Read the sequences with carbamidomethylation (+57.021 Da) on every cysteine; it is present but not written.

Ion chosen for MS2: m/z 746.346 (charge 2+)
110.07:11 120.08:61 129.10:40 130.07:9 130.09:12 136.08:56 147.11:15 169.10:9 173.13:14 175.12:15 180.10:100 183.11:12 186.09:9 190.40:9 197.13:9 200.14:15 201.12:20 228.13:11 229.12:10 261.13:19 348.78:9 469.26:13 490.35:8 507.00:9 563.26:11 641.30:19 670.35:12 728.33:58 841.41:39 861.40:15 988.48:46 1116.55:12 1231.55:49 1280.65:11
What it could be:
#1 IM[+15.9949]DQFLSGDFFR | 90%
Cleavages seen: 8 of 11
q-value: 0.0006
Observed mass: 1490.677 Da
Order taken from the database: I1-M2, G8-D9
Identified fragments: immonium F at 120.08, int. LS-CO at 173.13, y1 at 175.12, int. LS-H2O at 183.11, b2-CH4SO at 197.13, int. LS at 201.12, b2 at 261.13, y3 at 469.26, y5 at 641.30, y6 at 728.33, y7 at 841.41, y8 at 988.48, y9 at 1116.55

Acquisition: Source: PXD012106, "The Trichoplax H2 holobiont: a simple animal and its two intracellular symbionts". Source organism: Trichoplax sp. H2. Sample conditions: material: whole animals. Protein digestion was performed with trypsin. Peptides were fragmented with HCD and the spectra were recorded on Q Exactive.